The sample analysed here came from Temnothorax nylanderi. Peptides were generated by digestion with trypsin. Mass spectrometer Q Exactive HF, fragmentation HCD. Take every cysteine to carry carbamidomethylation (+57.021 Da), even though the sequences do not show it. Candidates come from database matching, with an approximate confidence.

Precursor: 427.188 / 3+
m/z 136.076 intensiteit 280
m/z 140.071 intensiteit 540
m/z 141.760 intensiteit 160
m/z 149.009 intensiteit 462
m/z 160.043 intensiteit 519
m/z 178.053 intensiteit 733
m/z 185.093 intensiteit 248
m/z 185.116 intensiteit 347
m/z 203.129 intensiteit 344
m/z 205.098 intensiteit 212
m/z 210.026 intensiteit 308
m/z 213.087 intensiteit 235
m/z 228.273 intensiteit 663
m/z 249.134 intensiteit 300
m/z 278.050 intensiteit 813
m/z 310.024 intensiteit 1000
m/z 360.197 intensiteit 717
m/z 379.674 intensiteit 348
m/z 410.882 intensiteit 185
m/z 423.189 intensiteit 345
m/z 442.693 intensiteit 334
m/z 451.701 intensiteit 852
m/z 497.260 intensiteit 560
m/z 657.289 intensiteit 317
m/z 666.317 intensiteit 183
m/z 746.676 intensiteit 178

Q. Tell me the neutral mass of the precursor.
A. Evaluating 3 × (m/z − 1.00728) gives 1278.542 Da.

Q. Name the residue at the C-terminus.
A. R, arginine.

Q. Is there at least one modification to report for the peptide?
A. No, nothing to report.

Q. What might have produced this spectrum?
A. {"ETFGSTCHGAGR": "99%"}

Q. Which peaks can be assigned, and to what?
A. 213.087 = b2-H2O, 249.134 = y5++, 360.197 = y4, 379.674 = y7++, 423.189 = y8++, 442.693 = y9-H2O++, 451.701 = y9++, 497.260 = y5, 657.289 = y6